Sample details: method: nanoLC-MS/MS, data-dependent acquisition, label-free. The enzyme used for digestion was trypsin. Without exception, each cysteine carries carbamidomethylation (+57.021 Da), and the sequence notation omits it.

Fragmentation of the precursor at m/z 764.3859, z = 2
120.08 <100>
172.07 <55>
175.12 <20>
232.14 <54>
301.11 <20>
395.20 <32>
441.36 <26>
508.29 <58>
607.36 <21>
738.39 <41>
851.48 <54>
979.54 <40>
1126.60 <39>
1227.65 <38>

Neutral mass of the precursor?
Applying (m/z − 1.00728) × 2 yields 1526.757 Da.

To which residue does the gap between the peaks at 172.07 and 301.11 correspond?
The observed gap, 129.04, agrees with the residue mass of glutamate (E), 129.04.

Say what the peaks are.
y1	175.12
y2	232.14
y3	395.20
y4	508.29
y5	607.36
y6	738.39
y7	851.48
y8	979.54
y9	1126.60
y10	1227.65
b2	172.07
b3	301.11
imm F	120.08

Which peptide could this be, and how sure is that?
NGETFQLMVLYGR, 99%

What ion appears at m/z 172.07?
The peak at m/z 172.07 is assigned to b2, which represents the first 2 residues (NG), charge 1+.

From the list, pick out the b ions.
b2 and b3.

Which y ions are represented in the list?
y1, y2, y3, y4, y5, y6, y7, y8, y9 and y10.

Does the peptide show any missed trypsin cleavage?
Missed cleavages: none.